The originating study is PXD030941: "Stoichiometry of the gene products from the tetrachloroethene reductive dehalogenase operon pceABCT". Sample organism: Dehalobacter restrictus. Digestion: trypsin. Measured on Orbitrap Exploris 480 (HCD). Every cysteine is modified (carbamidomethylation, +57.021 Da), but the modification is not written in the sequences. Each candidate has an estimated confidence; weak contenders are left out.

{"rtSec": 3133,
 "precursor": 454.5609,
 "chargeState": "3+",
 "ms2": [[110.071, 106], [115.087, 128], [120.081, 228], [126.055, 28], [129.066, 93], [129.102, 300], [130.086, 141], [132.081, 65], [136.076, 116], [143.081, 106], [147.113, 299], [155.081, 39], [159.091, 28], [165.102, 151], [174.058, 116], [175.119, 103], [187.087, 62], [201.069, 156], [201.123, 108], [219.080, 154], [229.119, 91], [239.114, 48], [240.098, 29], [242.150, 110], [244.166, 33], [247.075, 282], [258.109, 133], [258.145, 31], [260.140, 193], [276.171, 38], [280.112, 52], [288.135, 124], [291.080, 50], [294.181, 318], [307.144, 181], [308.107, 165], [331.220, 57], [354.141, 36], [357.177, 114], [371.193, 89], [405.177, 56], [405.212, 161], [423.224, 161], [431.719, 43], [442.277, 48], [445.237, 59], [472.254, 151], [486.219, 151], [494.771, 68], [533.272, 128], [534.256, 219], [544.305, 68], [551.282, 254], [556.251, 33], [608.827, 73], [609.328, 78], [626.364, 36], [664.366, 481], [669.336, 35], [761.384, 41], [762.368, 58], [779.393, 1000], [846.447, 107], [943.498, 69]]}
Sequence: TWMPGYTHLQK
Conf.: 99%
Molecular formula: C63H92N16O16S
Precursor mass error: +0.8 ppm
Matched intensity: 21%
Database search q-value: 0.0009
Observed mass: 1360.661 Da
What each peak is: y1 at 147.113, y5 at 626.364, y7 at 846.447, y8 at 943.498, y8^2 at 472.254, b2 at 288.135, y1-H2O at 129.102, y1-NH3 at 130.086, y2-NH3 at 258.145, a2 at 260.140, immonium H at 110.071, immonium Y at 136.076, immonium W at 159.091